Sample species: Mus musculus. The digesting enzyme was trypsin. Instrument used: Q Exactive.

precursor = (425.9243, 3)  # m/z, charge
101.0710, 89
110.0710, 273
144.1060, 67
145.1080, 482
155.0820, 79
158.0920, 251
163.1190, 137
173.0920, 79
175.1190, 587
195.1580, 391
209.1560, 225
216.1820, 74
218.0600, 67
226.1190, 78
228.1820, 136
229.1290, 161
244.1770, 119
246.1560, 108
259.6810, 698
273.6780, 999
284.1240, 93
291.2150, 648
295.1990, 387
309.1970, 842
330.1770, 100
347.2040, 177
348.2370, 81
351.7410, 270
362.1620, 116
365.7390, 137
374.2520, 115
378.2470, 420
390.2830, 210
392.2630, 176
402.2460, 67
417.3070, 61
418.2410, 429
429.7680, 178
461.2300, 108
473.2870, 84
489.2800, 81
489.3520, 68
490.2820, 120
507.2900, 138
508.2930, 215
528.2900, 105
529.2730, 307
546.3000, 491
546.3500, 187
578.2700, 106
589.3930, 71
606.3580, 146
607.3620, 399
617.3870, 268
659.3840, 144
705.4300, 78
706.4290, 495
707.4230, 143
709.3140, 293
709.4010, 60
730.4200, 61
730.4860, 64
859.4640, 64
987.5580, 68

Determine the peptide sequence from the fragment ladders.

The precursor has m/z 425.9243 and charge 3+, which gives a neutral mass of 1274.751 Da.

The y ions, taken from the C-terminus, build up from water plus a proton (19.018):
y1 175.1190: +156.1012 = R
y2 246.1560: +71.0370 = A
y3 347.2040: +101.0480 = T
y4 418.2410: +71.0370 = A
y5 546.3000: +128.0590 = Q
y6 659.3840: +113.0840 = L/I
y7 730.4200: +71.0360 = A
y8 859.4640: +129.0440 = E
Last y -> MH+ (whole peptide): 416.29 = K(+144.10) with the terminal +144.10

The b ladder begins at 1.007 (a proton) and is read from the N-terminus:
b1 417.3070: +416.2997 = K(+144.10) with the terminal +144.10
b2 546.3500: +129.0430 = E
b3 617.3870: +71.0370 = A

The matching sequence is (itraq4)-K(itraq4)EAIQATAR, which has a calculated mass of 1274.755 Da. The masses do not tell L from I, so that choice is not read from the ladders.

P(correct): 99%
Peak annotations: y(1) 175.1190; y(2) 246.1560; y(3) 347.2040; y(4) 418.2410; y(5) 546.3000; y(6) 659.3840; y(7) 730.4200; y(8) 859.4640; b(1) 417.3070; b(1)^2 209.1560; b(2) 546.3500; b(2)^2 273.6780; b(3) 617.3870; b(3)^2 309.1970; b(4)^2 365.7390; b(5)^2 429.7680; y(1)-NH3 158.0920; y(2)-NH3 229.1290; y(3)-NH3 330.1770; y(5)-H2O 528.2900; y(5)-NH3 529.2730; a(3) 589.3930; internal AT-H2O 155.0820; internal AT 173.0920; imm Q 101.0710; cleaved tag 145.1080